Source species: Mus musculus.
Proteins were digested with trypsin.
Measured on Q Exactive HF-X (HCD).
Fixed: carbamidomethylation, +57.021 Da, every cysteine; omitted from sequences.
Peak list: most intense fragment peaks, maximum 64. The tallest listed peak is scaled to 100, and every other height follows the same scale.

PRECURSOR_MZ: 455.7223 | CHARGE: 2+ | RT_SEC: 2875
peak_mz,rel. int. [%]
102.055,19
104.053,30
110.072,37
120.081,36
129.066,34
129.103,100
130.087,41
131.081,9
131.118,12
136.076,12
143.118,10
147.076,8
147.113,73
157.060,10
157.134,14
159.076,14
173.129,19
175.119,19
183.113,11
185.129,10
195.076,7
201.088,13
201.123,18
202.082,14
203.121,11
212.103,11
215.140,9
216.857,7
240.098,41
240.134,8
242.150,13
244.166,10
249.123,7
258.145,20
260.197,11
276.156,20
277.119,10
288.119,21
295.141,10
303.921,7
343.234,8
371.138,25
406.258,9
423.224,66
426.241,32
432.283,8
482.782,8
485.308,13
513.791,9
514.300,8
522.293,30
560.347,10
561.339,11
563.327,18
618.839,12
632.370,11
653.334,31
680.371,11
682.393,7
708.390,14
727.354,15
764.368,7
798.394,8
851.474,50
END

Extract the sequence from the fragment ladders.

Given a precursor m/z of 455.7223 and a charge of 2+, the neutral mass equals 909.430 Da.

With water plus a proton (19.018) as the starting point, the y ladder from the C-terminus reads:
y1 147.113: +128.095 = K
y2 276.156: +129.043 = E
y3 423.224: +147.068 = F
y4 522.293: +99.069 = V
y5 653.334: +131.041 = M
The gap from the last y ion to the whole peptide (MH+) is 257.10, which corresponds to perhaps A + W, or C(+57.02) + P, or E + Q (order unknown)

Reading, N- to C-terminus: {257.10}MVFEK (unresolved stretches are given as masses).

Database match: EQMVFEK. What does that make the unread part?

EQ accounts for the 257.10 gap (calc. 257.101).
Whole peptide: calculated 909.427 Da, measured 909.430.

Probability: 99%
Peak assignments: a1 102.055, M immonium 104.053, F immonium 120.081, y1-H2O 129.103, y1-NH3 130.087, y1 147.113, b2-H2O 240.098, y2-H2O 258.145, y2 276.156, b3-H2O 371.138, y3 423.224, y4 522.293, y5 653.334, y6-NH3 764.368